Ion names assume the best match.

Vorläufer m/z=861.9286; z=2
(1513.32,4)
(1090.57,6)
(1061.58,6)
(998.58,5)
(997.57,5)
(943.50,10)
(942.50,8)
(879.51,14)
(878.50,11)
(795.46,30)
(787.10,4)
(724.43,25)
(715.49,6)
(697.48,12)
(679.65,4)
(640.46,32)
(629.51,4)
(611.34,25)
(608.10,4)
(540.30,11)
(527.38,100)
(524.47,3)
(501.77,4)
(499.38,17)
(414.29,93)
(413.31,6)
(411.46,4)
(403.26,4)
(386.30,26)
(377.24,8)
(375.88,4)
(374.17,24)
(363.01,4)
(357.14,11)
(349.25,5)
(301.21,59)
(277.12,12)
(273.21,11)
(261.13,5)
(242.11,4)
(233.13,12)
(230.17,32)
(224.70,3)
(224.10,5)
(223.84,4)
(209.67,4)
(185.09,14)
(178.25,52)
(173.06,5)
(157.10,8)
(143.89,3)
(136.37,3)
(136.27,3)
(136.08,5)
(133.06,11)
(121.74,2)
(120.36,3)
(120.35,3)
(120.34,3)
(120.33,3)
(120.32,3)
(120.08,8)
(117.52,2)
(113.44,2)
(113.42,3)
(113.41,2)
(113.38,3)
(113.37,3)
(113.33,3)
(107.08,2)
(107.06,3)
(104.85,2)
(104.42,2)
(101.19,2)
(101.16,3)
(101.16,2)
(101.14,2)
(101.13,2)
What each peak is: 133.06 = y1 +N; 277.12 = y3 +SG; 374.17 = y4 +P; 377.24 = b1 +(+229.16)-F; 540.30 = b2 +Y; 611.34 = b3 +A; 724.43 = b4 +L; 795.46 = b5 +A; 942.50 = b6 +M(+15.99); 173.06 = y2-NH3; 357.14 = y4-NH3; 878.50 = b6-CH4SO; 349.25 = a1; 224.10 = internal-PSG-H2O; 242.11 = internal-PSG; 120.08 = imm(F); 136.08 = imm(Y); 230.17 = tag ion
Top candidate: (+229.16)-FYALAM(+15.99)FPYPSGN - almost certain, 99%
Modified residues: a TMT 6/10/11-plex tag on the N-terminus and oxidation on M6 | Intensity explained: 28% | Cleavages seen: 9 of 12 | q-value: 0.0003 | Protein match: Leucine--tRNA ligase (leuS, B8FUR3) | Location: 35-47 | Cleavage: one end was not made by the enzyme | Order taken from the database: F7-Y9, S11-G12

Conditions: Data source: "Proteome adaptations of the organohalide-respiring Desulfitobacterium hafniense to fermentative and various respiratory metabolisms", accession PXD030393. The specimen is from Desulfitobacterium hafniense DCB-2. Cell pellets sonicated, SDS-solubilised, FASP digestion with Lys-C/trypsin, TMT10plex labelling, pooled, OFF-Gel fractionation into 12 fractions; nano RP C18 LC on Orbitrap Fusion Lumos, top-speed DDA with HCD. Sample conditions: strain: DCB-2; material: cells; extract: OFF-Gel peptide fraction; fraction: 06. The proteins had been digested by trypsin. Instrument used: Orbitrap Fusion Lumos. Fragmentation used: HCD.